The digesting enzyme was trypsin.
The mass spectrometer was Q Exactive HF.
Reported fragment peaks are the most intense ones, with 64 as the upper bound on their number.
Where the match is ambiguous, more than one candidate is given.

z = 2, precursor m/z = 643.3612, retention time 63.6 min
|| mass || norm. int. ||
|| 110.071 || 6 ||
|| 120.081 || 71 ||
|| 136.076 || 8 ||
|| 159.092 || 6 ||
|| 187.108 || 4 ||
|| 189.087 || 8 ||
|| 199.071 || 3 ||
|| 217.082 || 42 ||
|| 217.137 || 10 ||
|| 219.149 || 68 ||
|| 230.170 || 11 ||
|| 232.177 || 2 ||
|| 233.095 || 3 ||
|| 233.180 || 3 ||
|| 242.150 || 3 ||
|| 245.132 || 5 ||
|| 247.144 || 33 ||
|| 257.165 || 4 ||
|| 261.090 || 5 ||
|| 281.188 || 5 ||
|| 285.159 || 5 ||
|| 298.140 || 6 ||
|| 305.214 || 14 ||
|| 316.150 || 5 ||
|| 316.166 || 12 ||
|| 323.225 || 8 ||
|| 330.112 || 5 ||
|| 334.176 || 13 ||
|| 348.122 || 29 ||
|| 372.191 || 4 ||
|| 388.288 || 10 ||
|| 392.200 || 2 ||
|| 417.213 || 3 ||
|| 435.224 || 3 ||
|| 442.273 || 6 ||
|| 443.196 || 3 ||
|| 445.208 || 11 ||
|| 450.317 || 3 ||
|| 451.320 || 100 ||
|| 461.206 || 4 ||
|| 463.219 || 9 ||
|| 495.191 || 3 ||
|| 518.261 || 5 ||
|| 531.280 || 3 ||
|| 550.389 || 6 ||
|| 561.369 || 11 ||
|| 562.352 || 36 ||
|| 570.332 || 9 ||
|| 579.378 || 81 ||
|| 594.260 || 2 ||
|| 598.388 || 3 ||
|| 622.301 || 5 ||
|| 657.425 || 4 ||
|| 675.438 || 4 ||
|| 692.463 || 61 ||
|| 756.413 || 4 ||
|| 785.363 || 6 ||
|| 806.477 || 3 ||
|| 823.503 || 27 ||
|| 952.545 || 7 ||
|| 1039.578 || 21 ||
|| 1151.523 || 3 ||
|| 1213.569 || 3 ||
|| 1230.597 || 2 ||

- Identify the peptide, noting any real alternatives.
  - FVSEMLQK[TMTpro] 0.99

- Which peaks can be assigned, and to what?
  y(1) +K[TMTpro] at 451.320; y(2) +Q at 579.378; y(3) +L at 692.463; y(4) +M at 823.503; y(5) +E at 952.545; y(6) +S at 1039.578; b(2) +FV at 247.144; b(3) +S at 334.176; b(4) +E at 463.219; b(5) +M at 594.260; y(2)-H2O at 561.369; y(2)-NH3 at 562.352; y(3)-NH3 at 675.438; y(4)-NH3 at 806.477; b(3)-H2O at 316.166; b(4)-H2O at 445.208; a(2) at 219.149; a(4) at 435.224; int. VS at 187.108; int. SE-CO at 189.087; int. SE-H2O at 199.071; int. SE at 217.082; int. ML-CO at 217.137; int. EM-CO at 233.095; int. LQ at 242.150; int. ML at 245.132; int. EM at 261.090; int. VSE-H2O at 298.140; int. VSE at 316.150; int. SEM-H2O at 330.112; int. SEM at 348.122; int. SEML at 461.206; imm(F) at 120.081; cleaved tag at 305.214

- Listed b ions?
  b2, b3, b4 and b5.

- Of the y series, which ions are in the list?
  y1, y2, y3, y4, y5 and y6.